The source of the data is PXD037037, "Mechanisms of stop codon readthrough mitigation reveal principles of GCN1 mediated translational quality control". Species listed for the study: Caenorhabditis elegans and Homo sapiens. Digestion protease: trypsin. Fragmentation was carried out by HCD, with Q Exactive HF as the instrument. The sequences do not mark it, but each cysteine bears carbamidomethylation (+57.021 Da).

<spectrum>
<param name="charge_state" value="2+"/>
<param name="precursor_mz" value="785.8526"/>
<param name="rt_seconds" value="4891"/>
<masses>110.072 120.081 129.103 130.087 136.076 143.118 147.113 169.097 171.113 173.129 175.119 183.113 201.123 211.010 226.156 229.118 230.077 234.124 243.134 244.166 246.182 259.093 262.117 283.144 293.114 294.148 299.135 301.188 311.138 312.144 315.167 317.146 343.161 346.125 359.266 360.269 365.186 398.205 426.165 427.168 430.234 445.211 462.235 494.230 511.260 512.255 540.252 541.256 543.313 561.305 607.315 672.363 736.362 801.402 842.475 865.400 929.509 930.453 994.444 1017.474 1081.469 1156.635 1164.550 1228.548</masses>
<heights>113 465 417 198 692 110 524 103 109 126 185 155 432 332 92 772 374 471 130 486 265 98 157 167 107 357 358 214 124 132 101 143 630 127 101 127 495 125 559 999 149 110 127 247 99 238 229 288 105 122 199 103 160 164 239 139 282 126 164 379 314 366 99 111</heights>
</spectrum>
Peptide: IDNFSEEELEAM[+15.9949]K [99%]
Molecular formula: C66H103N15O27S | Precursor mass error: +2.4 ppm | Share of listed intensity explained: 44% | Bonds covered: 11 of 12 | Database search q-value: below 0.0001 | Precursor neutral mass: 1569.691 Da | Residues whose order the peaks leave open: I1-D2
Assignments: 120.08 (F immonium) | 129.10 (y1-H2O+) | 130.09 (y1-NH3+) | 147.11 (y1+) | 201.12 (a2+) | 229.12 (b2+) | 294.15 (y2+) | 301.19 (y3-CH4SO+) | 315.17 (a3+) | 343.16 (b3+) | 346.13 (int(SEE)) | 365.19 (y3+) | 430.23 (y4-CH4SO+) | 494.23 (y4+) | 543.31 (y5-CH4SO+) | 607.32 (y5+) | 672.36 (y6-CH4SO+) | 736.36 (y6+) | 801.40 (y7-CH4SO+) | 865.40 (y7+) | 994.44 (y8+) | 1017.47 (y9-CH4SO+) | 1081.47 (y9+) | 1164.55 (y10-CH4SO+) | 1228.55 (y10+)